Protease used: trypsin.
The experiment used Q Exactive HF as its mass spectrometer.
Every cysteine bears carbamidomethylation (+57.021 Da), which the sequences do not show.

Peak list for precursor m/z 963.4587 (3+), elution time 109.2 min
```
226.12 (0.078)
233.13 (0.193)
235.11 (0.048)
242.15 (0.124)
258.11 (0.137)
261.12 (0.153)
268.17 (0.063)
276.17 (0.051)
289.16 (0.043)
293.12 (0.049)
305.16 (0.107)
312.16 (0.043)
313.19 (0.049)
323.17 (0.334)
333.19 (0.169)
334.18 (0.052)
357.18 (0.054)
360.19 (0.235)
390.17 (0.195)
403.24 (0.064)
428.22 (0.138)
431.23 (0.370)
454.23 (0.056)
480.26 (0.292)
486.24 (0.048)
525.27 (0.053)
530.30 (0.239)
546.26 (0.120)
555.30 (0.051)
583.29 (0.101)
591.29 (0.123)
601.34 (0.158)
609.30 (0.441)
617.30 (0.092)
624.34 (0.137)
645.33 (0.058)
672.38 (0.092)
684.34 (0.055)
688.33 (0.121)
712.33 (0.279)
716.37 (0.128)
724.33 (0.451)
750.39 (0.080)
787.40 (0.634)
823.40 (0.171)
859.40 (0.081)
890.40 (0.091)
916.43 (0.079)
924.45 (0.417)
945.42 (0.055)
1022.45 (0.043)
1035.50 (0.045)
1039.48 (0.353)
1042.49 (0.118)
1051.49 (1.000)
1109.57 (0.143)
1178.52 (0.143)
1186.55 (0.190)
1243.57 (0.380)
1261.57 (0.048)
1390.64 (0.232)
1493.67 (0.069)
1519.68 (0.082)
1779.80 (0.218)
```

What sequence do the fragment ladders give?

Precursor m/z 963.4587, charge 3+, neutral mass 2887.354 Da.

From the C-terminus, the y series, with water plus one proton (19.018) as its origin:
y2 276.17: +257.15 = a mass that would fit E + K, or R + T
y3 333.19: +57.02 = G
y4 480.26: +147.07 = F
y5 609.30: +129.04 = E
y6 724.33: +115.03 = D
y7 823.40: +99.07 = V
y8 924.45: +101.05 = T
y9 1039.48: +115.03 = D
y10 1186.55: +147.07 = F
y11 1243.57: +57.02 = G
y12 1390.64: +147.07 = F
y13 1519.68: +129.04 = E
y15 1779.80: +260.12 = a mass that would fit L/I + M(+15.99), or P + Y
Step from the last y ion to MH+: 1108.56 = an unassigned stretch

b series read N-terminus first; origin at a proton (1.007):
b 242.15: +241.14 = a mass that would fit L/I + Q
b 313.19: +71.04 = A
b 428.22: +115.03 = D
b 525.27: +97.05 = P
b 624.34: +99.07 = V
b 787.40: +163.06 = Y
b 1109.57: +322.17 = an unassigned stretch

Partial sequence: <241.14>ADPVY<322.17><260.12>EFGFDTVDEFG<257.15>.

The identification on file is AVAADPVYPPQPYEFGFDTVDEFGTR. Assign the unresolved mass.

Gap 241.14 -> AVA (241.143)
Gap 322.17 -> PPQ (322.164)
Gap 260.12 -> PY (260.116)
Gap 257.15 -> TR (257.149)
Whole peptide: calculated 2887.334 Da, measured 2887.354.

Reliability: 99%
Fragment assignments: y18(2+) 1051.49, b8 787.40, y6 724.33, y5 609.30, y8 924.45, y11 1243.57, y9 1039.48, int PPQ 323.17, y4 480.26, int PPQPYE 712.33, int PVY 360.19, y12 1390.64, y15 1779.80, int PYE 390.17, int YP-CO 233.13, y10 1186.55, y7 823.40, y3 333.19, int YP 261.12, b11 1109.57, b5 428.22, int AAD 258.11, b7 624.34, b3 242.15, y5-H2O 591.29, y18-H2O(2+) 1042.49, int PPQPY 583.29, y15(2+) 890.40, y13 1519.68, int PQ 226.12, y16-H2O(2+) 945.42, int VAAD 357.18, b6 525.27, y2 276.17, b4 313.19, int YE 293.12, int YPPQ 486.24, int DPV 312.16, y9-NH3 1022.45